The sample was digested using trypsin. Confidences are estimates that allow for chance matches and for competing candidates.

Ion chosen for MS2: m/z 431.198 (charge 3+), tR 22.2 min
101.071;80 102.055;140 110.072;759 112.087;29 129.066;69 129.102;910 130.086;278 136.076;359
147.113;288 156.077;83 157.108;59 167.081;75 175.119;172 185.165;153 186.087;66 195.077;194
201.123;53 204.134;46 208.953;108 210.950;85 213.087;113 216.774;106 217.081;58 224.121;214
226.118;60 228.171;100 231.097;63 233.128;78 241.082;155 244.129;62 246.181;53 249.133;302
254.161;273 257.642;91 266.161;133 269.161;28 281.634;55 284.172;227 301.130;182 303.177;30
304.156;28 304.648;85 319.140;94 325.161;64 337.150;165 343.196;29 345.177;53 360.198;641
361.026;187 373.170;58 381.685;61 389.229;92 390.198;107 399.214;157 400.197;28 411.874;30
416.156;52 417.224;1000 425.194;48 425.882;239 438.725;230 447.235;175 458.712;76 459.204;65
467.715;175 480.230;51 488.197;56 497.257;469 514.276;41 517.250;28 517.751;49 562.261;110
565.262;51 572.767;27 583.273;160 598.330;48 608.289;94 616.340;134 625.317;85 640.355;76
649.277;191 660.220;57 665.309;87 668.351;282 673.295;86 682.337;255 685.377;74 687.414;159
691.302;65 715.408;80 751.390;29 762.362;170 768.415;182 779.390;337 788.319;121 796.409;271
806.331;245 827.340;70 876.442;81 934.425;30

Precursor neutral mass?
Mass (neutral) 1290.572 Da, computed as (m/z − 1.00728) × 3.

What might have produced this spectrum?
EEVKDEDYHK, 0.99

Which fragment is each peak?
y1-H2O (129.10), Imm-H (110.07), Imm-Y (136.08), y1 (147.11), y1-NH3 (130.09), y6 (806.33), y2 (284.17), y3++ (224.12), y3 (447.24), y7++ (467.72), y5-H2O++ (337.15), b5-H2O (583.27), b2-H2O (241.08), a1 (102.06), y2-H2O (266.16), y6-H2O (788.32), y4 (562.26), y5-H2O (673.30), y7-H2O++ (458.71), b7-H2O (827.34), y7-NH3++ (459.20), y5 (691.30), a2 (231.10), internal KDE (373.17), internal KDED (488.20), y4++ (281.63), internal DYH (416.16), precursor-H2O+++ (425.19), y7 (934.43), internal VKD (343.20), y8++ (517.25), y9-H2O++ (572.77)
Looks chimeric with: RPYPPGQHGQR, 3+, precursor 431.56. Ions: y1 (175.12), b2 (254.16), y2 (303.18), y3 (360.20), b3 (417.22), y4 (497.26), b4 (514.28), y5 (625.32), b6 (668.35), y6 (682.34), y7 (779.39), b7 (796.41), y8 (876.44)